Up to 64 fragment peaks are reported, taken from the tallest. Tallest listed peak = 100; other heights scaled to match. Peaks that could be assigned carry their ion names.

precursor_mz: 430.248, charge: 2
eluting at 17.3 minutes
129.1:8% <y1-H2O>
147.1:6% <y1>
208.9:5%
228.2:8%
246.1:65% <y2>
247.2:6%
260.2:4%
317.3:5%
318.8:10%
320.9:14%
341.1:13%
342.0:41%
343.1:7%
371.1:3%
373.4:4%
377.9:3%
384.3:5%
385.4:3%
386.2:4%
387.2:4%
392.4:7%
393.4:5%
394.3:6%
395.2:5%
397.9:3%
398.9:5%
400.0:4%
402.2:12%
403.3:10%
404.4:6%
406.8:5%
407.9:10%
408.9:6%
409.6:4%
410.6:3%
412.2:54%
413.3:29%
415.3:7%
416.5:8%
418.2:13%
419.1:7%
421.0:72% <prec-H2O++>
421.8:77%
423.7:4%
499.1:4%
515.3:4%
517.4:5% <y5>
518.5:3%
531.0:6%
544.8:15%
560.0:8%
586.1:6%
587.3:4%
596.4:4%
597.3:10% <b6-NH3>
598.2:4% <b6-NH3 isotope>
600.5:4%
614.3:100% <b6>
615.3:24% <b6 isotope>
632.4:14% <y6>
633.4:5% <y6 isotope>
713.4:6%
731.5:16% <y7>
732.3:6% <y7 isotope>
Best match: KVDGVDVK
Confidence in the match: firm, 99%
Other contenders: nothing close
Mods: none
Theoretical neutral mass: 858.4811 Da
Bond coverage: 5 of 7
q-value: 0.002

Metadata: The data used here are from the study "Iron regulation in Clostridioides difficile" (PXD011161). Organism: Clostridioides difficile 050-P50-2011. The sample: material: cells (cytoplasmic proteome); genotype: wild type; treatment: low iron; dose: 0.2 µM iron; time: exponential growth phase; medium: Clostridium difficile minimal medium (CDMM). The proteins had been digested by trypsin. The spectra come from LTQ Orbitrap Elite, and fragmentation was by CID. The fragment scans are low resolution (about ±0.5 m/z).